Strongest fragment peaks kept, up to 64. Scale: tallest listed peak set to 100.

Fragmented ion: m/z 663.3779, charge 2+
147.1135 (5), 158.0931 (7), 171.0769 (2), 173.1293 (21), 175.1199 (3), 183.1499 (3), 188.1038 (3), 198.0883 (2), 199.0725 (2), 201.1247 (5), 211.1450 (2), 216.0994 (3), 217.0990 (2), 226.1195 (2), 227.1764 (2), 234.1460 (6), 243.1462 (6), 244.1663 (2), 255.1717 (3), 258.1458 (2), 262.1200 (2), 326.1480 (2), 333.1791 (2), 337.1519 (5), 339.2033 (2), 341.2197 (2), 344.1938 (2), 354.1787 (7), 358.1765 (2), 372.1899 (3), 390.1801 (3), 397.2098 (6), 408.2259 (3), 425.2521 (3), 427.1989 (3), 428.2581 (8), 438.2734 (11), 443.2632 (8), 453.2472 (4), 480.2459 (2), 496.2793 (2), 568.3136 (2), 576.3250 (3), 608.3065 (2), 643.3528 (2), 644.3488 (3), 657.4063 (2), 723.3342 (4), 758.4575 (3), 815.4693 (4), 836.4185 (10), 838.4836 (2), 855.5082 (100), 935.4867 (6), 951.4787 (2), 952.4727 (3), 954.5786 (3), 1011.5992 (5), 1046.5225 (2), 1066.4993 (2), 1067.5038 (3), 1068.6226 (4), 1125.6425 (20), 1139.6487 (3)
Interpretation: SLGGGVPTQQLLR
Certainty: almost certain, 99%
PTMs: none
Matched intensity: 58%
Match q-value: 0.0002
Neutral mass: 1324.741 Da
Peak assignments:
- 855.5082: y7+
- 173.1293: a2+
- 1125.6425: y11+
- 428.2581: y7++
- 354.1787: b5-H2O+
- 158.0931: y1-NH3+
- 1011.5992: y9+
- 201.1247: b2+
- 453.2472: b6-H2O+
- 1068.6226: y10+
- 954.5786: y8+
- 175.1199: y1+
- 372.1899: b5+
- 758.4575: y6+
- 227.1764: internal-LL
- 258.1458: b3+
- 838.4836: y7-NH3+
- 358.1765: internal-TQQ
- 568.3136: b7+
- 344.1938: a5+
- 657.4063: y5+

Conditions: Proteins were proteolysed with trypsin. Spectra were acquired by HCD fragmentation; the instrument was Orbitrap Fusion.